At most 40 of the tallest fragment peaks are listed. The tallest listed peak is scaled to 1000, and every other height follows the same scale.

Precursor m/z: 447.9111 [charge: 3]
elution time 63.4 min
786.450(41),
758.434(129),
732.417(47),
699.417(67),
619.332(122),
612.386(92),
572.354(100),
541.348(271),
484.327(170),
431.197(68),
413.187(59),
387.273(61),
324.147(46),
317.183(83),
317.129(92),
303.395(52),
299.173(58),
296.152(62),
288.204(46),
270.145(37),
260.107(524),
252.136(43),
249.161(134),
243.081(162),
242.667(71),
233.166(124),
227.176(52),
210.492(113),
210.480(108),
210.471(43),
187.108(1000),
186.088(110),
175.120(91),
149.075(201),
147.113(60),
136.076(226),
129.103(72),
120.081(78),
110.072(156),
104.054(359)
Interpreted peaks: 175.120 y1 | 186.088 b2 | 242.667 y4 2+ | 288.204 y2 | 387.273 y3 | 484.327 y4 | 541.348 y5 | 612.386 y6 | 699.417 y7 | 786.450 y8
Proposed peptide: ANTPATSSAGPVLR
Posterior probability: 99%
Elemental formula: C56H96N18O20
Monoisotopic mass: 1340.7048 Da
Matched intensity: 19%
Bond coverage: 9 of 13
Source protein: Cyclope, isoform A (cype, Q9VMS1)

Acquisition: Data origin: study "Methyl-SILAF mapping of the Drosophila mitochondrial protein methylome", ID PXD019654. Derived from Drosophila melanogaster. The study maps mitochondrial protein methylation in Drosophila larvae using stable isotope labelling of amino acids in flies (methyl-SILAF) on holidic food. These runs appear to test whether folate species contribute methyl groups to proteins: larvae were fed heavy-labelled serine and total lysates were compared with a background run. The digesting enzyme was trypsin. Fragmented using HCD.